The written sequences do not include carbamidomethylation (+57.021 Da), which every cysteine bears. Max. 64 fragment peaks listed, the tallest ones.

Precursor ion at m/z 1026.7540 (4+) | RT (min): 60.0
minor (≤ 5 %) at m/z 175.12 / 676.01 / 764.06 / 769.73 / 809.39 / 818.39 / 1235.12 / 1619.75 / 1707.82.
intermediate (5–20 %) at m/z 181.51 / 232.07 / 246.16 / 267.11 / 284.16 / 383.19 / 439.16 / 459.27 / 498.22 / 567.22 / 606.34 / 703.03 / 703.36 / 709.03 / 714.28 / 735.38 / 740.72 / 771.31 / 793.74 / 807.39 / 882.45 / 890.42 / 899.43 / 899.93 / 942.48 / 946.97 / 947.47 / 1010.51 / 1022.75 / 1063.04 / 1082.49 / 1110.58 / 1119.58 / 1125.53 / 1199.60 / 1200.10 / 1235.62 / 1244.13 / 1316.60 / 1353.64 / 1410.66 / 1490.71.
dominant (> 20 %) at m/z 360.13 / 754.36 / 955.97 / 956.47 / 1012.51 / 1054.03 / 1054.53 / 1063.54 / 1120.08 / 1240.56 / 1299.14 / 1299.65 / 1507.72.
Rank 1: HEGDGAFGPLTPHPLSPSILTLCAQPGLDDQFEFGGVAR - 0.99
Modifications: only the fixed ones
Monoisotopic mass: 4102.9847 Da
Mass error: +0.5 ppm
Explained intensity: 88%
Source protein: Uncharacterized protein (CHLRE_13g591650v5, A0A2K3D153)
Residues: 144-182
Measured neutral mass: 4102.987 Da
Residues the ladder does not order: H1-E2, G3-D4, G5-A6, P9-T11, P12-H13, P14-S16, P17-S18, G35-V37
Fragment matches: 175.12 -> y1 +R, 246.16 -> y2 +A, 459.27 -> y5 +GGV, 606.34 -> y6 +F, 735.38 -> y7 +E, 882.45 -> y8 +F, 1010.51 -> y9 +Q, 1125.53 -> y10 +D, 1240.56 -> y11 +D, 1353.64 -> y12 +L, 1410.66 -> y13 +G, 1507.72 -> y14 +P, 754.36 -> y14^2, 818.39 -> y15^2 +Q, 267.11 -> b2 +HE, 439.16 -> b4 +GD, 567.22 -> b6 +GA, 714.28 -> b7 +F, 771.31 -> b8 +G, 1082.49 -> b11 +PLT, 1316.60 -> b13 +PH, 807.39 -> b16^2 +PLS, 899.43 -> b18^2 +PS, 955.97 -> b19^2 +I, 1012.51 -> b20^2 +L, 1063.04 -> b21^2 +T, 709.03 -> b21^3, 1119.58 -> b22^2 +L, 1199.60 -> b23^2 +C, 1235.12 -> b24^2 +A, 1299.14 -> b25^2 +Q, 809.39 -> y15-H2O^2, 890.42 -> b18-H2O^2, 946.97 -> b19-H2O^2, 1054.03 -> b21-H2O^2, 1110.58 -> b22-H2O^2, 232.07 -> CA internal, 360.13 -> CAQ internal, 383.19 -> PGLD internal, 498.22 -> PGLDD internal, 899.93 -> b18^2 13C, 947.47 -> b19-H2O^2 13C, 956.47 -> b19^2 13C, 1054.53 -> b21-H2O^2 13C, 1063.54 -> b21^2 13C, 1120.08 -> b22^2 13C, 1200.10 -> b23^2 13C, 1235.62 -> b24^2 13C, 1299.65 -> b25^2 13C

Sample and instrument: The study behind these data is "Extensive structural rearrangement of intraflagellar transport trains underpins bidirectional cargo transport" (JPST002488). Derived from Chlamydomonas reinhardtii. Sample details: strain: CC-4422 (dhc1b-3, mt+); genotype: dhc1b-3 temperature-sensitive dynein-2 heavy chain mutant; material: cilia; treatment: 34 °C for 10 hours, in situ DSSO cross-linking; medium: Tris-acetate-phosphate (TAP); extract: DSSO cross-linked peptides, size exclusion chromatography fraction; fraction: SEC B2. The sample was digested using trypsin. Mass spectrometer: Orbitrap Eclipse.